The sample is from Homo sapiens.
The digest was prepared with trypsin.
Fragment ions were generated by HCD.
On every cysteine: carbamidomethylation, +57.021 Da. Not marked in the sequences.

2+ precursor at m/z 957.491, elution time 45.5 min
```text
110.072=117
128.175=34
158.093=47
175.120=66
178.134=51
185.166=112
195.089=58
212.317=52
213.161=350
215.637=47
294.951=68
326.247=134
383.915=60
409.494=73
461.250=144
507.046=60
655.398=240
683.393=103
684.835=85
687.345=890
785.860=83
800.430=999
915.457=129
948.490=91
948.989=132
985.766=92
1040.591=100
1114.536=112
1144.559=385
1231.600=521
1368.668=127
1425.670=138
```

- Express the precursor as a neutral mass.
  Using (m/z − 1.00728) × 2, the mass is 1912.967 Da.

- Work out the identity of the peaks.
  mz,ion
175.120,y1
461.250,y4
687.345,y6
800.430,y7
915.457,y8
1144.559,y10
1231.600,y11
1368.668,y12
684.835,y12++
1425.670,y13
213.161,b2
326.247,b3
683.393,b6
158.093,y1-NH3
785.860,y14-H2O++
185.166,a2
655.398,a6
948.490,parent-H2O++
948.989,parent-NH3++
195.089,int GH
110.072,imm(H)

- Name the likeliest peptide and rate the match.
  LVLYGHSTQDLPETNAR
Match probability: 0.99

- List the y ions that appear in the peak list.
  y1, y4, y6, y7, y8, y10, y11, y12 and y13.

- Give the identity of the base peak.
  At m/z 800.430 the ion is y7, which denotes the last 7 residues (LPETNAR), charge 1+.

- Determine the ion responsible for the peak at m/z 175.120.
  mz=175.120; ion=y1; description=the last residue (R), charge 1+